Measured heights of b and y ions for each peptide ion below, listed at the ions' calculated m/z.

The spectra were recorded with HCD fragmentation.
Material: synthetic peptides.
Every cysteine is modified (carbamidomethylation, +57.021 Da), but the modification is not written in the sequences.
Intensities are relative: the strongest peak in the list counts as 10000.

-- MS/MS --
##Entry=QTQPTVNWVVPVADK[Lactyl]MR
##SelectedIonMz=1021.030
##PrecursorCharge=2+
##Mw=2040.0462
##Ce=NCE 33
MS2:
(175.119,6147) (y(1))
(230.114,1674) (b(2))
(358.172,873) (b(3))
(506.276,3909) (y(3))
(692.340,780) (y(5))
(888.461,10000) (y(7))
(987.529,5659) (y(8))
(1086.598,3074) (y(9))
(1272.677,3389) (y(10))
(1386.720,5225) (y(11))
(1485.788,1155) (y(12))
(1683.889,3813) (y(14))

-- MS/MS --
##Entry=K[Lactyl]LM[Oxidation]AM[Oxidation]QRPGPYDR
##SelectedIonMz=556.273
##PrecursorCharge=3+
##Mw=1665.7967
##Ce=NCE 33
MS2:
(175.119,5215) (y(1))
(290.146,139) (y(2))
(304.145,66) (y(5)²⁺)
(314.207,2854) (b(2))
(352.672,357) (y(6)²⁺)
(430.722,674) (y(7)²⁺)
(461.243,1298) (b(3))
(482.241,222) (b(7)²⁺)
(494.752,1423) (y(8)²⁺)
(532.280,214) (b(4))
(550.262,468) (y(4))
(559.278,180) (b(9)²⁺)
(568.269,1227) (y(9)²⁺)
(603.788,5596) (y(10)²⁺)
(607.283,320) (y(5))
(677.306,10000) (y(11)²⁺)
(679.315,145) (b(5))
(704.336,3601) (y(6))
(733.848,4155) (y(12)²⁺)

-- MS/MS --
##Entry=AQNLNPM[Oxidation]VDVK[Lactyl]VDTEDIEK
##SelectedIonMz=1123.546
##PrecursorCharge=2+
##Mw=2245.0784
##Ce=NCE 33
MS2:
(147.113,1951) (y(1))
(200.103,8569) (b(2))
(314.146,10000) (b(3))
(427.230,3303) (b(4))
(504.266,1877) (y(4))
(734.357,4033) (y(6))
(849.384,6187) (y(7))
(853.414,2534) (y(14)²⁺)
(948.452,5752) (y(8))
(1148.568,3601) (y(9))
(1247.637,3303) (y(10))
(1362.663,5967) (y(11))
(1461.732,2490) (y(12))
(1705.820,3213) (y(14))

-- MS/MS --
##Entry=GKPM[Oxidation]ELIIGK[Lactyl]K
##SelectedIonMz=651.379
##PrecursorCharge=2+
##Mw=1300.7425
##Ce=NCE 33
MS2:
(147.113,1678) (y(1))
(186.124,2380) (b(2))
(347.229,1050) (y(2))
(404.250,3018) (y(3))
(478.268,840) (b(9)²⁺)
(517.334,2323) (y(4))
(558.820,10000) (y(9)²⁺)
(622.868,259) (y(10)²⁺)
(630.419,1407) (y(5))
(672.339,430) (b(6))
(743.503,1140) (y(6))
(785.423,499) (b(7))
(872.545,2266) (y(7))
(1019.581,1328) (y(8))
(1116.633,2146) (y(9))

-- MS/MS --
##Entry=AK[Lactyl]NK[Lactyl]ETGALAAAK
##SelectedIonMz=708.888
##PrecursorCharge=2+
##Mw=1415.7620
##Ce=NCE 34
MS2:
(147.113,3184) (y(1))
(218.150,3467) (y(2))
(272.160,8887) (b(2))
(289.187,3865) (y(3))
(360.224,4753) (y(4))
(386.203,2817) (b(3))
(473.308,2185) (y(5))
(544.345,497) (y(6))
(586.320,1748) (b(4))
(601.367,3828) (y(7))
(673.370,589) (y(12)²⁺)
(702.414,7046) (y(8))
(816.410,963) (b(6))
(831.457,7417) (y(9))
(944.468,899) (b(8))
(1031.573,4526) (y(10))
(1128.589,2612) (b(10))
(1145.616,10000) (y(11))

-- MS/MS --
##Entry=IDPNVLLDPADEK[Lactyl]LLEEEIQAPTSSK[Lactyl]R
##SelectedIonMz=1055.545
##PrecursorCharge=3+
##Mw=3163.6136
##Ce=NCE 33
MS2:
(175.119,790) (y(1))
(229.118,163) (b(2))
(326.171,170) (b(3))
(374.203,409) (y(6)²⁺)
(375.235,317) (y(2))
(409.722,79) (y(7)²⁺)
(440.214,519) (b(4))
(462.267,1083) (y(3))
(539.282,3071) (b(5))
(549.299,480) (y(4))
(650.347,310) (y(5))
(652.366,3640) (b(6))
(747.400,10000) (y(6))
(765.451,1699) (b(7))
(818.437,6460) (y(7))
(880.477,923) (b(8))
(946.495,4363) (y(8))
(1059.579,1886) (y(9))
(1143.079,133) (y(19)²⁺)
(1188.622,1257) (y(10))
(1292.637,230) (b(12))
(1317.664,1262) (y(11))
(1446.707,1136) (y(12))
(1492.753,252) (b(13))
(1559.791,900) (y(13))
(1605.837,201) (b(14))
(1672.875,273) (y(14))

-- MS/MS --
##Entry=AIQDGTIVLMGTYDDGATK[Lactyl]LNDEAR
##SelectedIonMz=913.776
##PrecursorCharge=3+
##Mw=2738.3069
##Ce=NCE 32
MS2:
(175.119,10000) (y(1))
(185.128,2798) (b(2))
(188.103,155) (y(3)²⁺)
(246.156,3679) (y(2))
(313.187,2666) (b(3))
(375.199,3020) (y(3))
(428.214,1610) (b(4))
(485.235,2047) (b(5))
(490.226,3394) (y(4))
(509.762,188) (y(8)²⁺)
(573.791,149) (y(10)²⁺)
(586.283,2037) (b(6))
(604.269,8877) (y(5))
(699.367,3438) (b(7))
(717.353,8320) (y(6))
(770.350,100) (y(13)²⁺)
(798.436,323) (b(8))
(820.874,591) (y(14)²⁺)
(911.520,542) (b(9))
(917.469,6470) (y(7))
(1018.516,4446) (y(8))
(1042.560,446) (b(10))
(1068.530,135) (b(20)²⁺)
(1089.553,1869) (y(9))
(1099.582,169) (b(11))
(1125.552,798) (b(21)²⁺)
(1146.575,2177) (y(10))
(1261.602,1847) (y(11))
(1376.629,2321) (y(12))
(1478.720,103) (b(14))
(1640.740,233) (y(14))
(1697.761,862) (y(15))

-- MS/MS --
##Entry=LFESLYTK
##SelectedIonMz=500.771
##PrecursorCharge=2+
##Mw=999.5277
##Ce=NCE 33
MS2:
(147.113,1702) (y(1))
(248.160,4670) (y(2))
(261.160,2534) (b(2))
(390.202,120) (b(3))
(411.224,4717) (y(3))
(477.234,339) (b(4))
(524.308,1171) (y(4))
(611.340,4373) (y(5))
(740.383,10000) (y(6))
(887.451,6729) (y(7))

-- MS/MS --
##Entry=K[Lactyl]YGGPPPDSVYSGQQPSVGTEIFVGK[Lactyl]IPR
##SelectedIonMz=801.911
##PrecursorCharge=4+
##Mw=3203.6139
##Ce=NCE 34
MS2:
(175.119,4861) (y(1))
(272.172,4404) (y(2))
(371.235,577) (y(6)²⁺)
(385.256,1495) (y(3))
(421.208,734) (b(3))
(442.711,531) (b(8)²⁺)
(478.230,2766) (b(4))
(486.227,1395) (b(9)²⁺)
(575.282,2017) (b(5))
(585.372,1239) (y(4))
(642.393,10000) (y(5))
(672.335,1836) (b(6))
(741.462,4790) (y(6))
(884.415,595) (b(8))
(888.530,5859) (y(7))
(971.447,1749) (b(9))
(1001.614,1422) (y(8))
(1070.515,2932) (b(10))
(1130.657,744) (y(9))
(1233.579,757) (b(11))
(1288.726,1973) (y(11))
(1571.879,828) (y(14))

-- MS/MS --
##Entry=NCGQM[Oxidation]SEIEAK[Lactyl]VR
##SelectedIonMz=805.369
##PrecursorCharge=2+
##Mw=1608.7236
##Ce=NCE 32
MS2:
(175.119,10000) (y(1))
(274.187,3860) (y(2))
(275.081,511) (b(2))
(332.102,4219) (b(3))
(458.759,154) (y(7)²⁺)
(474.303,1808) (y(3))
(545.341,2407) (y(4))
(668.332,1107) (y(11)²⁺)
(674.383,8364) (y(5))
(787.467,6089) (y(6))
(916.510,2045) (y(7))
(1003.542,4175) (y(8))
(1150.577,977) (y(9))
(1278.636,1362) (y(10))
(1335.657,272) (y(11))

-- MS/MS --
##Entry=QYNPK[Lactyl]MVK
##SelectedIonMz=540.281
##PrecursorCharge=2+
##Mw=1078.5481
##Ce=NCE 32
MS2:
(147.113,5000) (y(1))
(246.181,2009) (y(2))
(292.129,1204) (b(2))
(337.699,3015) (y(5)²⁺)
(377.222,2761) (y(3))
(394.720,269) (y(6)²⁺)
(406.172,478) (b(3))
(476.252,44) (y(7)²⁺)
(503.225,506) (b(4))
(577.338,1344) (y(4))
(674.391,10000) (y(5))
(788.433,4380) (y(6))
(834.381,129) (b(6))
(933.450,71) (b(7))
(951.497,667) (y(7))

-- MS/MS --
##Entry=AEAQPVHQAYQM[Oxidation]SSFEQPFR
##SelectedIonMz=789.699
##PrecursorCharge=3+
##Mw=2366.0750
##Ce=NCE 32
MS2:
(175.119,1780) (y(1))
(201.087,6743) (b(2))
(210.124,36) (y(3)²⁺)
(272.124,1576) (b(3))
(274.153,199) (y(4)²⁺)
(400.183,776) (b(4))
(419.240,3416) (y(3))
(431.214,682) (b(8)²⁺)
(466.733,194) (b(9)²⁺)
(497.235,356) (b(5))
(499.241,4880) (y(8)²⁺)
(547.299,1447) (y(4))
(548.265,38) (b(10)²⁺)
(596.304,334) (b(6))
(612.294,854) (b(11)²⁺)
(676.341,1816) (y(5))
(685.812,62) (b(12)²⁺)
(718.319,464) (y(11)²⁺)
(729.328,237) (b(13)²⁺)
(733.363,242) (b(7))
(753.838,112) (y(12)²⁺)
(772.844,130) (b(14)²⁺)
(823.410,1904) (y(6))
(861.421,827) (b(8))
(886.396,974) (y(14)²⁺)
(910.442,2598) (y(7))
(932.458,1108) (b(9))
(984.457,1361) (y(16)²⁺)
(997.474,10000) (y(8))
(1084.005,271) (y(18)²⁺)
(1095.522,4409) (b(10))
(1144.509,1598) (y(9))
(1223.580,583) (b(11))
(1272.568,175) (y(10))
(1435.631,98) (y(11))
(1771.786,50) (y(14))
(1967.907,88) (y(16))

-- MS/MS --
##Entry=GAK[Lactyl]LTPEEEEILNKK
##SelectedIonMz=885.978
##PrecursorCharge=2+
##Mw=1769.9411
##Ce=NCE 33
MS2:
(129.066,639) (b(2))
(147.113,1125) (y(1))
(329.182,10000) (b(3))
(389.251,691) (y(3))
(442.266,853) (b(4))
(502.335,1383) (y(4))
(543.314,1165) (b(5))
(614.825,969) (y(10)²⁺)
(615.419,632) (y(5))
(665.348,527) (y(11)²⁺)
(1002.547,614) (y(8))
(1228.642,9121) (y(10))
(1329.690,3860) (y(11))
(1442.774,1671) (y(12))

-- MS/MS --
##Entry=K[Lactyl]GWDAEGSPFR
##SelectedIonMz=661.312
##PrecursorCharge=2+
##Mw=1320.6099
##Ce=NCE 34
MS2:
(175.119,5967) (y(1))
(258.145,5732) (b(2))
(322.187,594) (y(2))
(419.240,3213) (y(3))
(444.224,3899) (b(3))
(506.272,1099) (y(4))
(559.251,1945) (b(4))
(563.294,7305) (y(5))
(630.288,318) (b(5))
(692.336,4861) (y(6))
(763.373,8062) (y(7))
(878.400,9868) (y(8))
(1064.480,7349) (y(9))
(1121.501,10000) (y(10))